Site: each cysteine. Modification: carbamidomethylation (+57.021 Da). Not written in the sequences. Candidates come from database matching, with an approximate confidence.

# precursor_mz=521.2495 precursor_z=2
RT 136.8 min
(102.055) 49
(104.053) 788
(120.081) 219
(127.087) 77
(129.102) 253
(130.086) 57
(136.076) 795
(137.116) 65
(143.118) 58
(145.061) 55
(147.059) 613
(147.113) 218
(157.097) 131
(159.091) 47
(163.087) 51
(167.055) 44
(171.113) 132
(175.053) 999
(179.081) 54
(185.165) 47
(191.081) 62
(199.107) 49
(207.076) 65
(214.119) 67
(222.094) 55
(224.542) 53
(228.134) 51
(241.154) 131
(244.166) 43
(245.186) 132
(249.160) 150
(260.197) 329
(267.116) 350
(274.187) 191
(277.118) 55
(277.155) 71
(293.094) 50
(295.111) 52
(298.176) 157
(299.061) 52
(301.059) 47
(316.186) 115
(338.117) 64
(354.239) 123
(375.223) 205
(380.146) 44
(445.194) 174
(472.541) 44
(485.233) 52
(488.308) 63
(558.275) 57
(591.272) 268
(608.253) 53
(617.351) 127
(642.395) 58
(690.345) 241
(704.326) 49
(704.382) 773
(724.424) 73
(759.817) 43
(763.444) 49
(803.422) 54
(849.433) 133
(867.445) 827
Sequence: (carb)-MYSEIDIK, probability 0.99
Mass error: -0.4 ppm | Intensity explained: 61% | Organism: Homo sapiens | Precursor neutral mass: 1040.484 Da
Ions assigned:
102.055 → E immonium
104.053 → M immonium
129.102 → y1-H2O
130.086 → y1-NH3
136.076 → Y immonium
147.059 → a1
147.113 → y1
175.053 → b1
260.197 → y2
338.117 → b2
375.223 → y3
380.146 → int(YSE)
445.194 → int(SEID)
488.308 → y4
617.351 → y5
704.382 → y6
849.433 → y7-H2O
867.445 → y7

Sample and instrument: The biological source of the sample is Homo sapiens. Conditions of this sample: material: cells; strain: 143B.TK- and its rho0 derivative (mixed); method: SILAC labelling, Q Exactive; silac mix: rho0 cells versus parental 143B.TK- cells. Digested with trypsin. Fragmentation type: HCD.